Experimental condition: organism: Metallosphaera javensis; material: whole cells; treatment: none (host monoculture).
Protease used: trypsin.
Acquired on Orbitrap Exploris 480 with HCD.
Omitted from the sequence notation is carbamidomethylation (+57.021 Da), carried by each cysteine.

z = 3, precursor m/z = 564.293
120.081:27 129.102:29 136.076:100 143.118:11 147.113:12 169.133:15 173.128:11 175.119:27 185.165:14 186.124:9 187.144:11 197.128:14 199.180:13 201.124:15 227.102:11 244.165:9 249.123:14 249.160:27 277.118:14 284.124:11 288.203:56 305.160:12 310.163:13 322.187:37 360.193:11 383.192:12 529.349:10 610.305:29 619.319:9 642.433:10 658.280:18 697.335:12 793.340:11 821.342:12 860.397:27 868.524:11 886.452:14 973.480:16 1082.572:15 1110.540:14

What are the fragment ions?
175.119 = y1+, 288.203 = y2+, 697.335 = y5+, 860.397 = y6+, 973.480 = y7+, 1110.540 = y8+, 197.128 = b2+, 383.192 = b4+, 169.133 = a2+, 284.124 = PDA internal, 619.319 = PDAVVH internal, 136.076 = imm(Y)

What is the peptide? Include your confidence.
{"VPDAVVHIYYMDIR": "99%"}
Probable co-eluting peptide: RADEEGYPEIAGLLR/3 at m/z 563.62, with 529.349 = y5+, 642.433 = y6+, 658.280 = b6+, 821.342 = b7+, 868.524 = y8+